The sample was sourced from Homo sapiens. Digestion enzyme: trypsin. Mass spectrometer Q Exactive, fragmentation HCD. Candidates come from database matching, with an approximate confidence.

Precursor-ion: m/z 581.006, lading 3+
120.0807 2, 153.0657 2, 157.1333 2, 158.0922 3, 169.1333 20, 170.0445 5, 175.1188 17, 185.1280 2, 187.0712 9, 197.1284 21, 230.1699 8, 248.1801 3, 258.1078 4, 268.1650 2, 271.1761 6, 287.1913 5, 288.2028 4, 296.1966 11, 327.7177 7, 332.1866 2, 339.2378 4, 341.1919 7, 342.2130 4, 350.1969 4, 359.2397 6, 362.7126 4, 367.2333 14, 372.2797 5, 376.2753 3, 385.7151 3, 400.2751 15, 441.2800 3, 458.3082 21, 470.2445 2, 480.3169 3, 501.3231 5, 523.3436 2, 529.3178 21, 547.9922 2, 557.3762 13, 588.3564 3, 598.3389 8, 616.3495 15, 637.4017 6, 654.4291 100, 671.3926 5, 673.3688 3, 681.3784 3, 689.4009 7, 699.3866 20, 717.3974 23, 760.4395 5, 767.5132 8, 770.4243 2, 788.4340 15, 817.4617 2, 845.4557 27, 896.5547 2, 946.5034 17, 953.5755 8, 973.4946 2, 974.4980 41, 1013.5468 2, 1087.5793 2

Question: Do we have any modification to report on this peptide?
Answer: Yes, it bears a TMT 6/10/11-plex tag on the N-terminus.

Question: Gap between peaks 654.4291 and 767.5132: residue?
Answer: Observed 113.0841, residue mass 113.0841, matched to leucine or isoleucine (L/I).

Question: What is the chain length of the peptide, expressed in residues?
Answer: Length: 15 residues.

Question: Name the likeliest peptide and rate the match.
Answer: (tmt)-GLESTAGEIPVVAIR
Reliability: 0.99

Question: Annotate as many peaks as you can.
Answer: 654.43 y6; 974.50 b8; 845.46 b7; 717.40 b5; 458.31 y4; 197.13 int PV; 529.32 b3; 699.39 b5-H2O; 169.13 int PV-CO; 946.50 a8; 175.12 y1; 616.35 b4; 400.28 b2; 788.43 b6; 367.23 int PVVA; 557.38 y5; 296.20 int PVV; 187.07 int GE; 230.17 whole tag; 598.34 b4-H2O; 767.51 y7; 953.58 y9; 327.72 y6(2+); 689.40 a5; 359.24 y3; 271.18 y2-NH3; 637.40 y6-NH3; 501.32 a3; 372.28 a2; 760.44 a6; 287.19 b1; 342.21 y3-NH3; 288.20 y2; 258.11 int AGE; 441.28 y4-NH3; 158.09 y1-NH3; 588.36 a4; 480.32 int PVVAI; 896.55 y8; 770.42 b6-H2O; 157.13 int AI-CO; 185.13 int AI; 1087.58 b9; 817.46 a7

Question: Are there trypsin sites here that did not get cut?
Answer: It has none.